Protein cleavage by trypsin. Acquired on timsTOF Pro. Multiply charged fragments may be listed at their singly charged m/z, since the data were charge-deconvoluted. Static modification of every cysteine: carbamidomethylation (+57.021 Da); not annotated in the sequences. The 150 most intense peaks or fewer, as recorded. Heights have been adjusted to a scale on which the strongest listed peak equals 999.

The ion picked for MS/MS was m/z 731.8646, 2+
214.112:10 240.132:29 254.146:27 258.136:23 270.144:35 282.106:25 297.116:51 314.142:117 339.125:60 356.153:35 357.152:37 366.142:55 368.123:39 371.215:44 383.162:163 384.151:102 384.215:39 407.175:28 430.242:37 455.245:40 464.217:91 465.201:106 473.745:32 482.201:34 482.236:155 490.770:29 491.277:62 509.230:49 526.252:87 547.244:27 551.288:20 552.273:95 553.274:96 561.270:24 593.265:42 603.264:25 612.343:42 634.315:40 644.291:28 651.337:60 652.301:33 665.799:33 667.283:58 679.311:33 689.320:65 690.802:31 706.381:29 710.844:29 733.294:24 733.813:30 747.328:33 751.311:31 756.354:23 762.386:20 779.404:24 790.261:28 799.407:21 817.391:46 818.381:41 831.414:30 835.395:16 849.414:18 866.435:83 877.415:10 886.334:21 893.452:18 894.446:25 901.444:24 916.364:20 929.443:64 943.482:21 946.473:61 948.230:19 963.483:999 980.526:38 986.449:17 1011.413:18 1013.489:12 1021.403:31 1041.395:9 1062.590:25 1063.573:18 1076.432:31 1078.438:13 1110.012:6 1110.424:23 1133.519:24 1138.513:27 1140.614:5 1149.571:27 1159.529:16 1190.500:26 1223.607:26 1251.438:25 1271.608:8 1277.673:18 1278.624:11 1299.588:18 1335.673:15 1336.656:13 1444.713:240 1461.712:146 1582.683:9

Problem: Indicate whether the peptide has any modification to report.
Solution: None to report.

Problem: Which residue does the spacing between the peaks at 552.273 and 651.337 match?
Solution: Peak-to-peak difference 99.064; matches valine (V), residue mass 99.068.

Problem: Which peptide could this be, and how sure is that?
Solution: QGQSVPSQVNYQK
Estimated confidence: near certain

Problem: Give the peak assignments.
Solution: [(297.116, "b3-NH3"), (314.142, "b3"), (383.162, "b4-H2O"), (384.151, "b4-NH3"), (482.236, "b5-H2O"), (552.273, "y4"), (634.315, "y5-NH3"), (651.337, "y5"), (689.320, "int. PSQVNY"), (762.386, "y6-NH3"), (779.404, "y6"), (849.414, "y7-NH3"), (866.435, "y7"), (893.452, "b9-H2O"), (894.446, "b9-NH3"), (946.473, "y8-NH3"), (963.483, "y8"), (1149.571, "y10"), (1277.673, "y11"), (1299.588, "b12-NH3")]

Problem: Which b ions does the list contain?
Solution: b3.

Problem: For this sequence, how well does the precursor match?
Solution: The error is -4.5 ppm relative to the theoretical m/z of 731.8679.